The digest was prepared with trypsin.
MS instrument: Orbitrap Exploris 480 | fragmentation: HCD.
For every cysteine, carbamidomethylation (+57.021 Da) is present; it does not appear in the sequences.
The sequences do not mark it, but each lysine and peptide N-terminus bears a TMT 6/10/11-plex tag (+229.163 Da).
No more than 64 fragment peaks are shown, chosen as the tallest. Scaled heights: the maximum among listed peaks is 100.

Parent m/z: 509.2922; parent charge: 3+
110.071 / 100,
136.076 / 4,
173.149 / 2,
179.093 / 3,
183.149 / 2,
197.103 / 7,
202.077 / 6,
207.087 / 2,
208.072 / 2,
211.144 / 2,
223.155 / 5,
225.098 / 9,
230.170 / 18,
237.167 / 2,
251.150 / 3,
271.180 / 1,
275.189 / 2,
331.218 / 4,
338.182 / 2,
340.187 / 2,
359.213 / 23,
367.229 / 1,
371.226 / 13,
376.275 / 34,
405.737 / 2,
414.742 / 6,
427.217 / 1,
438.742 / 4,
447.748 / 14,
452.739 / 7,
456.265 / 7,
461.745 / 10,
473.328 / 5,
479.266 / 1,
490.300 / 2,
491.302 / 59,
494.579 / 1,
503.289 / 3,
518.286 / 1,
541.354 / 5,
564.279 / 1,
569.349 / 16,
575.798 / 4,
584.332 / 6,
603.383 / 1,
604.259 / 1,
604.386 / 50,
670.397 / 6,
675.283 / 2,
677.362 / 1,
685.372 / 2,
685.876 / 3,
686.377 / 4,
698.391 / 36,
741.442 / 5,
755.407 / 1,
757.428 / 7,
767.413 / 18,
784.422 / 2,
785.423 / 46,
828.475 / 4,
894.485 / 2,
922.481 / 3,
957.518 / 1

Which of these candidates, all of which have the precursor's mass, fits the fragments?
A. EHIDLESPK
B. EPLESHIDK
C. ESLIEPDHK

Choice B, EPLESHIDK. Matched b and y ions by option: 6 for A, 19 for B and 4 for C.

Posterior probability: 0.99
Fragment matches: 110.071 = imm(H), 183.149 = internal PL-CO, 197.103 = internal SH-CO, 207.087 = internal SH-H2O, 211.144 = internal PL, 223.155 = internal HI-CO, 225.098 = internal SH, 230.170 = cleaved tag, 251.150 = internal HI, 331.218 = a(1)+, 338.182 = internal SHI, 340.187 = internal PLE, 359.213 = b(1)+, 371.226 = y(4)++, 376.275 = y(1)+, 405.737 = y(5)-H2O++, 414.742 = y(5)++, 427.217 = internal PLES, 452.739 = b(6)-H2O++, 456.265 = b(2)+, 461.745 = b(6)++, 479.266 = y(6)++, 491.302 = y(2)+, 503.289 = p-H2O+++, 518.286 = b(7)++, 541.354 = a(3)+, 564.279 = internal PLESH, 569.349 = b(3)+, 575.798 = b(8)++, 584.332 = y(8)++, 604.386 = y(3)+, 670.397 = a(4)+, 677.362 = internal PLESHI, 698.391 = b(4)+, 741.442 = y(4)+, 757.428 = a(5)+, 767.413 = b(5)-H2O+, 785.423 = b(5)+, 828.475 = y(5)+, 894.485 = a(6)+, 922.481 = b(6)+, 957.518 = y(6)+